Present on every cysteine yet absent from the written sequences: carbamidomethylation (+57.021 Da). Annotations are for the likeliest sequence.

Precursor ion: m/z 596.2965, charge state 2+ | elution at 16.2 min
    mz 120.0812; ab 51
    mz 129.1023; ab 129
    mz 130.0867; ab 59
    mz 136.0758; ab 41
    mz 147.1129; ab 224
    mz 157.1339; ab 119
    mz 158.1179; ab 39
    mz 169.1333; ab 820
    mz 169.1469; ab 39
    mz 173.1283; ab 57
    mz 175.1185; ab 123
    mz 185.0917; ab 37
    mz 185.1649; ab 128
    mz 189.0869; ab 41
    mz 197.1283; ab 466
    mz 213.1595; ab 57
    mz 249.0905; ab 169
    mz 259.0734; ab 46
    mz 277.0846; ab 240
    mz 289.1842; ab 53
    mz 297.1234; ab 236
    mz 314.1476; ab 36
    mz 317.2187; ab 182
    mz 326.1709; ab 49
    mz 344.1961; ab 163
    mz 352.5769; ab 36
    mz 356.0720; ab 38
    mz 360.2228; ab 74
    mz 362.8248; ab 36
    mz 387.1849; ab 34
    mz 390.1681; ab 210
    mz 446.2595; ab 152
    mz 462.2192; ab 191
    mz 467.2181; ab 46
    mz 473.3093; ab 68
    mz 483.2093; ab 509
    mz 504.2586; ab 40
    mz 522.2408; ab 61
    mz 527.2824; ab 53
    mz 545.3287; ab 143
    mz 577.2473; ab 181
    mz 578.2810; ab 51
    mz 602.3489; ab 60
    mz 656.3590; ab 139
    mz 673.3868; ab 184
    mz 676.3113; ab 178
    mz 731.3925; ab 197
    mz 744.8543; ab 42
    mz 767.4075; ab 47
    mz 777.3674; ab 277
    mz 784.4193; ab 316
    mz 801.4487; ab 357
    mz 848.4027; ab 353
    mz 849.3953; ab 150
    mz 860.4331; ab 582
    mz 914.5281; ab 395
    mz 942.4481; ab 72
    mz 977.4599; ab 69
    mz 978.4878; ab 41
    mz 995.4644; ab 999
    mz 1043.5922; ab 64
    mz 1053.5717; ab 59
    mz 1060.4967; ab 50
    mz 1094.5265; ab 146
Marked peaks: y1 +K at 147.11, y4 +GQ(deam)E at 462.22, y5 +D at 577.25, y6 +V at 676.31, y7 +T at 777.37, y8 +A at 848.40, y9 +F at 995.46, y10 +V at 1094.53, b2 +PV at 197.13, b3 +F at 344.20, y1-H2O at 129.10, y1-NH3 at 130.09, y3-H2O at 387.18, y9-H2O at 977.46, a2 at 169.13, F immonium at 120.08
Candidates:
1) PVFATVDGQ(deam)EK [firm]
Elemental formula: C53H82N12O19; Precursor mass error: -2.9 ppm; Share of listed intensity explained: 42%; Organism: Homo sapiens

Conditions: Material from Homo sapiens was analysed. Recorded for this sample: run type: fraction series; strain: HEK293; material: cells; fraction: 08. Protease used: trypsin. For these spectra the fragmentation method was HCD.